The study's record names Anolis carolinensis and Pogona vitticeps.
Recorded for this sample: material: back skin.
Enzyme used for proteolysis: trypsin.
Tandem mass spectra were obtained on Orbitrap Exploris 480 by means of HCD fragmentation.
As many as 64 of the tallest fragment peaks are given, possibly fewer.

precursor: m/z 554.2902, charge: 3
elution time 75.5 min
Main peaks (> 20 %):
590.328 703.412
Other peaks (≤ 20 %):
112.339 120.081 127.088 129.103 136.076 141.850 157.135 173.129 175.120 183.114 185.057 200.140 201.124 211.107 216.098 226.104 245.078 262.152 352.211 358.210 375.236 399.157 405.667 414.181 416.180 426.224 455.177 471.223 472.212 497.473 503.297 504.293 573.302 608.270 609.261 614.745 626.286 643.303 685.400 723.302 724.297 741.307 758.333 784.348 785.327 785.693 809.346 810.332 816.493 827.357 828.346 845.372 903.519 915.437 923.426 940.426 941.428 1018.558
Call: QVDEK(carb)DSLISQLSR (0.90)
Formula: C68H117N21O27; Monoisotopic mass: 1659.8428 Da; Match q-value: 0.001; Order not shown by the fragments: Q1-E4
Peaks accounted for: 175.120 is y1, 262.152 is y2, 375.236 is y3, 503.297 is y4, 590.328 is y5, 703.412 is y6, 352.211 is y6(2+), 816.493 is y7, 903.519 is y8, 1018.558 is y9, 472.212 is b4, 643.303 is b5, 758.333 is b6, 845.372 is b7, 358.210 is y3-NH3, 573.302 is y5-NH3, 685.400 is y6-H2O, 211.107 is b2-NH3, 455.177 is b4-NH3, 626.286 is b5-NH3, 741.307 is b6-NH3, 827.357 is b7-H2O, 828.346 is b7-NH3, 414.181 is b7-H2O(2+), 940.426 is b8-H2O, 941.428 is b8-NH3, 471.223 is b8-NH3(2+), 200.140 is a2, 173.129 is SL-CO internal, 183.114 is SL-H2O internal, 201.124 is SL internal, 216.098 is SQ internal, 245.078 is DE internal, 416.180 is DEK(carb) internal